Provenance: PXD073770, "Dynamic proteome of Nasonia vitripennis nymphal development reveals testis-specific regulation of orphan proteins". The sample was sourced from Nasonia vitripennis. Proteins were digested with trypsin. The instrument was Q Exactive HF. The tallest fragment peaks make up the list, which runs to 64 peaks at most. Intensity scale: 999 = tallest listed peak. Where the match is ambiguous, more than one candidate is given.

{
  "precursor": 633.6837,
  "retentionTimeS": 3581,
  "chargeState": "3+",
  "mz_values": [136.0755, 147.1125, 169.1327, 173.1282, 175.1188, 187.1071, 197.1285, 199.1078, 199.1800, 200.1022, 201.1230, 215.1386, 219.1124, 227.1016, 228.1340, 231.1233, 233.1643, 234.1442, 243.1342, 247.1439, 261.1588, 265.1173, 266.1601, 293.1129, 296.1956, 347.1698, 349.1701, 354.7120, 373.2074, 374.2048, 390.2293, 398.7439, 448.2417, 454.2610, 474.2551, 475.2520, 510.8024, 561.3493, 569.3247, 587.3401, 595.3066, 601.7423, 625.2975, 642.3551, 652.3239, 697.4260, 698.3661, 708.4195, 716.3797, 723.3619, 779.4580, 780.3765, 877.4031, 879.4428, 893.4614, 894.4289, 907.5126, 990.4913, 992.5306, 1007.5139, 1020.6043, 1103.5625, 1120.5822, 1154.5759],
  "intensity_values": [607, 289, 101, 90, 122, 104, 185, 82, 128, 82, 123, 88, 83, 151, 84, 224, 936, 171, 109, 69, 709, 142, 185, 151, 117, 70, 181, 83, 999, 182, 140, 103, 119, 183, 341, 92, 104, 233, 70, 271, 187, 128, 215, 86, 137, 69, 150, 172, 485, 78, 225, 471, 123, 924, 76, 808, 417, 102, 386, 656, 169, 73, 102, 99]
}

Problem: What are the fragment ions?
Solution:
y1 +K 147.1125
y3 +PE 373.2074
y3++ 187.1071
y4 +T 474.2551
y5 +L 587.3401
y6 +E 716.3797
y7 +Y 879.4428
y8 +L 992.5306
y9 +Q 1120.5822
b2 +KH 266.1601
b5 +PVV 561.3493
b6 +F 708.4195
b6++ 354.7120
b7 +A 779.4580
b7++ 390.2293
b8 +Q 907.5126
b8++ 454.2610
b9 +L 1020.6043
b9++ 510.8024
y5-H2O 569.3247
y6-H2O 698.3661
y9-NH3 1103.5625
int(PV-CO) 169.1327
int(PV) 197.1285
int(TP) 199.1078
int(AQ) 200.1022
int(LT) 215.1386
int(FA) 219.1124
int(PE) 227.1016
int(EL) 243.1342
int(VF) 247.1439
int(YE-CO) 265.1173
int(YE) 293.1129
int(PVV) 296.1956
int(FAQ) 347.1698
int(PVVFAQ) 642.3551
imm(Y) 136.0755

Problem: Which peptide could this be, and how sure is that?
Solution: KHPVVFAQLYELTPEK (99%)

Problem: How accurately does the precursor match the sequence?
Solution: The mass error is -0.5 ppm, as the calculated m/z is 633.6840.

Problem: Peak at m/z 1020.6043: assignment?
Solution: That peak, m/z 1020.6043, is b9: the first 9 residues (KHPVVFAQL), charge 1+.